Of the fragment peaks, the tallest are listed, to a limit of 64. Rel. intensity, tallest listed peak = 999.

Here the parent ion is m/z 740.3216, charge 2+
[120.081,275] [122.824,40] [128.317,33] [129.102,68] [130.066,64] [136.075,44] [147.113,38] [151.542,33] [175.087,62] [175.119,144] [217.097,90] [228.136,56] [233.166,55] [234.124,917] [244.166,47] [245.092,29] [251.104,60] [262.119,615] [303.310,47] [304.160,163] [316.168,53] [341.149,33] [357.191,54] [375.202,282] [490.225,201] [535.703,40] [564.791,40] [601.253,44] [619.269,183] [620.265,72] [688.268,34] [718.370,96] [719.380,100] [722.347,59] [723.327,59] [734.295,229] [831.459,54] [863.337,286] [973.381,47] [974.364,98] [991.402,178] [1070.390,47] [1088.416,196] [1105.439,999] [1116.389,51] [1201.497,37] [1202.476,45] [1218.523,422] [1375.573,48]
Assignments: y1 175.119, y2 304.160, y4 490.225, y5 619.269, y6 734.295, y7 863.337, y8 991.402, y9 1105.439, y10 1218.523, b2 262.119, b3 375.202, y5-18 601.253, y8-17 974.364, y9-17 1088.416, y10-17 1201.497, b2-17 245.092, b3-18 357.191, b8-17 973.381, a2 234.124, int. IN 228.136, immonium F 120.081
Proposed sequence: NFINQEDEGEER, probability 99%
Modifications: none
Chemical formula: C60H90N18O26
Theoretical neutral mass: 1478.6274 Da
Cleavages seen: 9 of 11
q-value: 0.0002

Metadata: Digestion enzyme: trypsin. Which fragmentation method? HCD.